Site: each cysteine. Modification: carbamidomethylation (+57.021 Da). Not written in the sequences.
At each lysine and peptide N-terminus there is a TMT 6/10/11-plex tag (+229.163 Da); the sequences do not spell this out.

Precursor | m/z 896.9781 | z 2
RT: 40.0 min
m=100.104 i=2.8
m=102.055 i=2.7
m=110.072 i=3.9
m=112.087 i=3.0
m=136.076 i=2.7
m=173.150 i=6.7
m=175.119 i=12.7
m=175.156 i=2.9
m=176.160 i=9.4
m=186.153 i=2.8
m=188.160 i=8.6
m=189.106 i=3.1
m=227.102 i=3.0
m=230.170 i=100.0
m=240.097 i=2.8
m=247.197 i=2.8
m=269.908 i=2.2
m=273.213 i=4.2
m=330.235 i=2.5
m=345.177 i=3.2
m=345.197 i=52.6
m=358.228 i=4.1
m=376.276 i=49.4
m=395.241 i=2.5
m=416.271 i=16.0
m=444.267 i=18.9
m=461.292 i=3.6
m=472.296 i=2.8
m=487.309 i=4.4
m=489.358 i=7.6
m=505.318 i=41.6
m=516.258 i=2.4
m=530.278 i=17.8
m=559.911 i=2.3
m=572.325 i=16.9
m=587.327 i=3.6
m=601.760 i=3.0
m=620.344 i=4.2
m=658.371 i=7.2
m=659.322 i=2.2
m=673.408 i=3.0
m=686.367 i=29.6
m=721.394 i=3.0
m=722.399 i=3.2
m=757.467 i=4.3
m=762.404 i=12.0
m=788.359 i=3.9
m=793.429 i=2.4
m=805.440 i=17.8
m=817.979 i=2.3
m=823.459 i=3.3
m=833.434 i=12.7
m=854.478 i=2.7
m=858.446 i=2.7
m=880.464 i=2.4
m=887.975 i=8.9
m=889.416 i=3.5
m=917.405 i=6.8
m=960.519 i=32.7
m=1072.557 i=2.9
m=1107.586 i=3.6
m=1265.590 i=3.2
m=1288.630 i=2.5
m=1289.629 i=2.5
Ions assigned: [(376.28, "y1 +K"), (505.32, "y2 +E"), (620.34, "y3 +D"), (721.39, "y4 +T"), (960.52, "y7 +PAA"), (1107.59, "y8 +F"), (345.20, "b1 +D"), (444.27, "b2 +V"), (572.33, "b3 +Q"), (686.37, "b4 +N"), (833.43, "b5 +F"), (1072.56, "b8 +PAA"), (1288.63, "b10 +TD"), (487.31, "y2-H2O"), (416.27, "a2"), (658.37, "a4"), (805.44, "a5"), (887.98, "p-H2O++"), (102.06, "immonium E"), (230.17, "cleaved tag"), (1289.63, "b10 13C")]
Candidate: DVQNFPAATDEK [confident, 99%]
Modifications: only the fixed ones
Monoisotopic mass: 1791.9409 Da
Mass error: +0.4 ppm
Share of listed intensity explained: 70%
Bond coverage: 9 of 11
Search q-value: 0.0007
Protein's organism: Mus musculus
Neutral mass: 1791.942 Da
Order not shown by the fragments: P6-A8

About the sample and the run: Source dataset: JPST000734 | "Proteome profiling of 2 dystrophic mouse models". Derived from Mus musculus. Sample conditions: strain: C57BL/6 background; material: tibialis anterior muscle; health: mixed: healthy and Duchenne muscular dystrophy models; time: 16 weeks of age; multiplexed genotypes: wild type, mdx, mdx52 (3 mice each); fraction: IEF fraction 17. The protein sample was treated with trypsin for digestion. Tandem mass spectra were obtained on Q Exactive by means of HCD fragmentation.